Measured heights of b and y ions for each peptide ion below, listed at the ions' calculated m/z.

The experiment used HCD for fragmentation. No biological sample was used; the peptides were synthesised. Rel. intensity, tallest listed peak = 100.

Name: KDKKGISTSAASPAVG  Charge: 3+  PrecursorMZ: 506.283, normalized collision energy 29
175.108,14 [y2+]
244.129,2 [b2+]
343.198,2 [y4+]
508.790,2 [b10++]
544.309,6 [b11++]
587.825,35 [b12++]
636.351,6 [b13++]
637.359,1 [y14++]
671.870,100 [b14++]
1087.611,1 [b11+]
1174.643,1 [b12+]

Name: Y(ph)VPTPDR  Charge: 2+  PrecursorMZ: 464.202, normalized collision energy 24
175.119,2 [y1+]
293.153,57 [y5++]
342.687,1 [y6++]
343.105,12 [b2+]
387.199,13 [y3+]
488.246,5 [y4+]
585.299,100 [y5+]

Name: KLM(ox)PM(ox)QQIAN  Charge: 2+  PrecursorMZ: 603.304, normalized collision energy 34
133.061,81 [y1+]
204.098,55 [y2+]
242.186,7 [b2+]
317.159,4 [b5++]
381.188,24 [b6++]
389.222,100 [b3+]
445.217,41 [b7++]
486.274,1 [b4+]
501.759,11 [b8++]
537.278,2 [b9++]
633.310,23 [b5+]
761.368,26 [b6+]
817.387,6 [y7+]
889.427,52 [b7+]
1002.511,14 [b8+]
1073.548,5 [b9+]

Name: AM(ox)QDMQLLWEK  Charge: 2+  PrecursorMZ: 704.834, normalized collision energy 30
147.113,24 [y1+]
219.080,60 [b2+]
276.155,37 [y2+]
347.138,11 [b3+]
462.165,15 [b4+]
462.235,82 [y3+]
575.319,46 [y4+]
593.206,5 [b5+]
595.797,4 [y9++]
669.315,16 [y10++]
688.403,34 [y5+]
721.264,5 [b6+]
816.461,19 [y6+]
834.348,8 [b7+]
947.502,34 [y7+]
1062.529,55 [y8+]
1133.512,1 [b9+]
1190.587,100 [y9+]

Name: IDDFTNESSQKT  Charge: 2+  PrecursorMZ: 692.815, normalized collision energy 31
120.066,3 [y1+]
229.118,53 [b2+]
248.160,38 [y2+]
344.145,100 [b3+]
376.219,10 [y3+]
463.251,20 [y4+]
491.214,5 [b4+]
521.246,2 [y9++]
550.283,43 [y5+]
592.261,5 [b5+]
679.326,24 [y6+]
706.304,2 [b6+]
793.369,54 [y7+]
835.347,5 [b7+]
894.416,81 [y8+]
1041.485,25 [y9+]
1156.512,43 [y10+]
1271.539,39 [y11+]

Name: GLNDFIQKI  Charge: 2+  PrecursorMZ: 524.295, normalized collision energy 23
132.102,13 [y1+]
171.113,39 [b2+]
260.197,51 [y2+]
285.156,9 [b3+]
388.255,21 [y3+]
400.183,13 [b4+]
439.243,27 [y7++]
458.748,10 [b8++]
495.785,3 [y8++]
501.340,13 [y4+]
547.251,14 [b5+]
648.408,22 [y5+]
660.335,20 [b6+]
763.435,31 [y6+]
788.394,23 [b7+]
877.478,100 [y7+]
916.489,17 [b8+]

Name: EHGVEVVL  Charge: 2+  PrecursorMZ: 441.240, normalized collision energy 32
132.102,61 [y1+]
231.170,17 [y2+]
267.109,25 [b2+]
276.624,1 [b5++]
324.130,19 [b3+]
423.199,27 [b4+]
552.241,75 [b5+]
651.310,100 [b6+]
750.378,12 [b7+]

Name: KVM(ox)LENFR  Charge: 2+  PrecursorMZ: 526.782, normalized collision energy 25
175.119,15 [y1+]
228.171,31 [b2+]
322.187,4 [y2+]
375.206,12 [b3+]
413.200,12 [y6++]
436.230,24 [y3+]
462.734,26 [y7++]
488.290,7 [b4+]
565.273,25 [y4+]
617.333,7 [b5+]
678.357,44 [y5+]
731.376,4 [b6+]
825.392,100 [y6+]
878.444,6 [b7+]
924.461,66 [y7+]

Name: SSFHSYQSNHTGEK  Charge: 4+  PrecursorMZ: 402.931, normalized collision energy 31
147.113,79 [y1+]
175.071,39 [b2+]
286.145,43 [y5++]
333.177,47 [y3+]
355.151,12 [b6++]
386.683,18 [y7++]
429.862,100 [y11+++]
434.225,86 [y4+]
450.712,6 [y8++]
459.199,23 [b4+]
478.885,23 [y12+++]
507.895,33 [y13+++]
532.244,16 [y9++]
571.283,33 [y5+]
575.760,50 [y10++]
644.289,53 [y11++]
685.326,17 [y6+]
772.358,67 [y7+]
900.417,19 [y8+]
1063.480,7 [y9+]

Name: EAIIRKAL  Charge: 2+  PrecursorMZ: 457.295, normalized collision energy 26
132.102,16 [y1+]
201.087,54 [b2+]
203.139,25 [y2+]
300.713,7 [y5++]
314.171,13 [b3+]
331.234,7 [y3+]
357.255,61 [y6++]
391.748,82 [b7++]
392.774,57 [y7++]
487.335,42 [y4+]
600.419,100 [y5+]
711.451,22 [b6+]
713.503,88 [y6+]
782.488,19 [b7+]
784.540,13 [y7+]

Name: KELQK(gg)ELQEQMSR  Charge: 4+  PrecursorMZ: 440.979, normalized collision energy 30
175.119,29 [y1+]
258.145,8 [b2+]
262.151,60 [y2+]
371.229,20 [b3+]
393.191,100 [y3+]
435.738,10 [b6++]
492.280,8 [b7++]
499.287,20 [b4+]
521.250,32 [y4+]
556.309,6 [b8++]
620.830,6 [b9++]
650.293,17 [y5+]
741.425,5 [b5+]
778.351,4 [y6+]
870.468,12 [b6+]
983.552,6 [b7+]